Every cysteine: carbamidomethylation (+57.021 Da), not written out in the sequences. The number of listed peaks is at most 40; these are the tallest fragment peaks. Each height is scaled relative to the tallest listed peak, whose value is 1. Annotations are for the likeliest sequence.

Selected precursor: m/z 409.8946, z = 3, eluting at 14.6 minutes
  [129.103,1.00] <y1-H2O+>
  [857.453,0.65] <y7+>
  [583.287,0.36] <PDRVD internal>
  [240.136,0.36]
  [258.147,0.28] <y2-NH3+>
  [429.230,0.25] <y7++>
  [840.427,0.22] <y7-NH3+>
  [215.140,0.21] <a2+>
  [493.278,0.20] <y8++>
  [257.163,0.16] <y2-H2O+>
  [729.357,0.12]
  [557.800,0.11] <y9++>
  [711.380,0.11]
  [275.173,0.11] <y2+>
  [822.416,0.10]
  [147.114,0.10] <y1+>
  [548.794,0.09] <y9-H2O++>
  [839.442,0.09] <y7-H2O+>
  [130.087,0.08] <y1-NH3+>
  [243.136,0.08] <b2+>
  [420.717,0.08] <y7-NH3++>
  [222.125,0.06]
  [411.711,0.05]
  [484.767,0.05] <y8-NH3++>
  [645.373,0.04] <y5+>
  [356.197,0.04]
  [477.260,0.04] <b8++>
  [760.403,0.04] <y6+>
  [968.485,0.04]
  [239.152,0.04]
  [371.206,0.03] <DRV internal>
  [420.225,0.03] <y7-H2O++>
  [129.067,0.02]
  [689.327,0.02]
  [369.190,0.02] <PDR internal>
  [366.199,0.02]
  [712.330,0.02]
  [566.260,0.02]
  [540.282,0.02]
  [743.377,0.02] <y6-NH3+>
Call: IEKPDRVDQK
Posterior probability: 99%
Modifications: none
Monoisotopic mass: 1226.6619 Da
Precursor error: +0.1 ppm
Intensity explained: 81%
Neutral mass: 1226.662 Da

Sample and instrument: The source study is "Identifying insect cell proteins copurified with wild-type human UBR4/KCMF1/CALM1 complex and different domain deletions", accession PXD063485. This one is from Trichoplusia ni. Experimental condition: strain: High Five cells; material: purified recombinant human UBR4/KCMF1/CALM1 complex with copurified insect proteins; extract: HisTrap affinity and size-exclusion purification. Digested with trypsin. Recorded with HCD fragmentation (instrument: Orbitrap Exploris 480).